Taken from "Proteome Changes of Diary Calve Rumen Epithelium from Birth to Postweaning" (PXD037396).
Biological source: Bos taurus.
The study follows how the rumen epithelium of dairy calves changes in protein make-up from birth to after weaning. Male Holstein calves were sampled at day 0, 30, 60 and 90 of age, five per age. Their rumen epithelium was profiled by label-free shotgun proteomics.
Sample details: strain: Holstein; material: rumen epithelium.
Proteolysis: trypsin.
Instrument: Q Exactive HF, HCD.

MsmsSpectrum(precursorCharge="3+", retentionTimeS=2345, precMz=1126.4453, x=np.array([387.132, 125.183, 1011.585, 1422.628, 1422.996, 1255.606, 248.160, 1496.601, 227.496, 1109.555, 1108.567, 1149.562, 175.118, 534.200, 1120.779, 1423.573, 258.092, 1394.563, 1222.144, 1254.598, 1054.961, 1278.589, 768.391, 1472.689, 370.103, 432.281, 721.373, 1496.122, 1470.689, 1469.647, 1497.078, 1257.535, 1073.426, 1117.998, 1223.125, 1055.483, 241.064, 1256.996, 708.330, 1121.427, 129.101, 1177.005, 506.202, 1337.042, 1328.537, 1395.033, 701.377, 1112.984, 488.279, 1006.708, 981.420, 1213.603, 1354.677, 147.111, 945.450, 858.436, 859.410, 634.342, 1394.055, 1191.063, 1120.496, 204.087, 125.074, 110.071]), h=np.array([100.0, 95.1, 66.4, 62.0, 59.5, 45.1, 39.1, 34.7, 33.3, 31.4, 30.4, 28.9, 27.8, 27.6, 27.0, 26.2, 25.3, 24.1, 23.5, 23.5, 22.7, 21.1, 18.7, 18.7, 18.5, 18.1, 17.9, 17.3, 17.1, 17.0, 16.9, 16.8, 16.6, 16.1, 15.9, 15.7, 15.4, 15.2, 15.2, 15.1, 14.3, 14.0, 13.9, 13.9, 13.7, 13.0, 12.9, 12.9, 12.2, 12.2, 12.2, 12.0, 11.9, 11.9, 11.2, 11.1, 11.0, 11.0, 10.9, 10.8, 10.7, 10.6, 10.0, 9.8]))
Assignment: C(+57.02)PEFGNC(+57.02)C(+57.02)EDFESLC(+57.02)GHEGFSHSSDAITK [secure, 99%]
Modifications: carbamidomethylation on C1, carbamidomethylation on C7, carbamidomethylation on C8 and carbamidomethylation on C15
Elemental formula: C139H201N39O52S4
Precursor mass error: -0.7 ppm
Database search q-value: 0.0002
Protein's organism: Bos taurus
Precursor neutral mass: 3376.314 Da
Order not fixed by the main ion series: C1-P2, E9-D10, E12-C15, G19-F20, S24-D25, A26-I27
Fragment assignments: 110.071 -> H immonium, 129.101 -> y1-18, 147.111 -> y1, 248.160 -> y2, 258.092 -> b2, 387.132 -> b3, 432.281 -> y4, 506.202 -> a4, 534.200 -> b4, 634.342 -> y6, 708.330 -> y13(2+), 721.373 -> y7, 858.436 -> y8, 945.450 -> y9, 981.420 -> y18(2+), 1054.961 -> y19(2+), 1120.779 -> parent-17(3+), 1149.562 -> y11, 1177.005 -> y21(2+), 1256.996 -> y22(2+), 1278.589 -> y12, 1328.537 -> y23-17(2+), 1337.042 -> y23(2+), 1394.055 -> y24(2+), 1394.563 -> y24(2+) iso1, 1472.689 -> y14, 1496.122 -> y26(2+)